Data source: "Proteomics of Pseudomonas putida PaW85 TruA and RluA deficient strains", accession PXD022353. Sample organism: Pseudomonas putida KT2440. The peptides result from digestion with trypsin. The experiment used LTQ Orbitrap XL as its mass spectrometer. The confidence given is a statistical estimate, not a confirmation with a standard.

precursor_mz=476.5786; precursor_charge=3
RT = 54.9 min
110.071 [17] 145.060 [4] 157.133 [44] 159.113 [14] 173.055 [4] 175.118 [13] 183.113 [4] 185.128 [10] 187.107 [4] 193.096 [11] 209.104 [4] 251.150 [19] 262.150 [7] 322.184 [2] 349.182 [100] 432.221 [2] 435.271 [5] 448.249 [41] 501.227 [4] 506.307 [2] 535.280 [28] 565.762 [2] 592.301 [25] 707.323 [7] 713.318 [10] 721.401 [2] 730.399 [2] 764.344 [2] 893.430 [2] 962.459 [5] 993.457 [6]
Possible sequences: {"ALIHAGTGN[+0.9840]GSVSSR": 0.70, "AIIHAGTGN[+0.9840]GSVSSR": 0.25}
Leucine and isoleucine cannot be told apart here.
Peak annotations, assuming the first:
| m/z | ion |
|---|---|
| 175.118 | y(1)+ +R |
| 262.150 | y(2)+ +S |
| 349.182 | y(3)+ +S |
| 448.249 | y(4)+ +V |
| 535.280 | y(5)+ +S |
| 592.301 | y(6)+ +G |
| 707.323 | y(7)+ +N[+0.9840] |
| 764.344 | y(8)+ +G |
| 993.457 | y(11)+ +AGT |
| 565.762 | y(12)++ +H |
| 185.128 | b(2)+ +AL |
| 435.271 | b(4)+ +IH |
| 506.307 | b(5)+ +A |
| 721.401 | b(8)+ +GTG |
| 962.459 | b(11)-H2O+ |
| 157.133 | a(2)+ |
| 145.060 | GS internal |
| 159.113 | SV-CO internal |
| 173.055 | GN[+0.9840] internal |
| 187.107 | SV internal |
| 209.104 | HA internal |
| 251.150 | IH internal |
| 322.184 | IHA internal |
| 110.071 | immonium H |